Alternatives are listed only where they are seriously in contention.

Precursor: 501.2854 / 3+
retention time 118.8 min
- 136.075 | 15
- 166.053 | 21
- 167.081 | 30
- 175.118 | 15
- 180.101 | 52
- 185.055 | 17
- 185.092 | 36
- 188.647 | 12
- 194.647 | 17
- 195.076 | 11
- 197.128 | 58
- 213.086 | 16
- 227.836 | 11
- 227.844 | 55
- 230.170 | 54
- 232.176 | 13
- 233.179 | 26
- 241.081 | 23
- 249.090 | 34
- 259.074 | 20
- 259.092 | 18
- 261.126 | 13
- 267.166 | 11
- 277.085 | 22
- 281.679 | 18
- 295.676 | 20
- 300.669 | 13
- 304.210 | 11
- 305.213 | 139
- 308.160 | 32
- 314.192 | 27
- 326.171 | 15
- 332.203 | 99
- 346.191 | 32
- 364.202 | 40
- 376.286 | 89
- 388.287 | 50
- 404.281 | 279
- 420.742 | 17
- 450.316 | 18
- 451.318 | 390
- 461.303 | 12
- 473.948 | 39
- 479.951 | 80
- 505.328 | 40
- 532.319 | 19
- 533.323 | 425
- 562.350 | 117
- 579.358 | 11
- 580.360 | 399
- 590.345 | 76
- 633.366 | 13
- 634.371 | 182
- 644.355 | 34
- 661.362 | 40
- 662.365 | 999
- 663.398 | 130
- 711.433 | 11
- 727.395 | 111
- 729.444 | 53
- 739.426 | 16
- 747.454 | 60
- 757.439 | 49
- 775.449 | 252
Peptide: (tmtpro)-VEEIM(ox)EK(tmtpro)
Probability: 0.99
Modified residues: a TMTpro tag on the N-terminus, oxidation on M5 and a TMTpro tag on K7
Elemental formula: C53[13C]14H114N10[15N]4O21S
Share of listed intensity explained: 81%
Protein match: Protein phosphatase 1B (PPM1B, O75688)
Position in protein: 320-326
Protein's organism: Homo sapiens
Precursor neutral mass: 1500.834 Da
Residues the ladder does not order: none
Fragment matches: 241.081 (internal EE-18) | 249.090 (internal M(ox)E-28) | 259.074 (internal M(ox)E-18) | 259.092 (internal EE) | 261.126 (internal IM(ox)) | 277.085 (internal M(ox)E) | 281.679 (y2-18(2+)) | 305.213 (whole tag) | 332.203 (y3-64(2+)) | 364.202 (y3(2+)) | 376.286 (a1) | 404.281 (b1) | 420.742 (y4(2+)) | 451.318 (y1) | 479.951 (prec-64(3+)) | 505.328 (a2) | 533.323 (b2) | 562.350 (y2-18) | 580.360 (y2) | 634.371 (a3) | 644.355 (b3-18) | 662.365 (b3) | 663.398 (y3-64) | 727.395 (y3) | 747.454 (a4) | 757.439 (b4-18) | 775.449 (b4)

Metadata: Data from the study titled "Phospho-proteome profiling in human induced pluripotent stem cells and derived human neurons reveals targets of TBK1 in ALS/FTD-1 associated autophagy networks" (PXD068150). The sample material stems from Homo sapiens. Recorded for this sample: method: TMTpro 18-plex, Orbitrap HCD MS2. The digest was prepared with trypsin. Method used for fragmentation: HCD.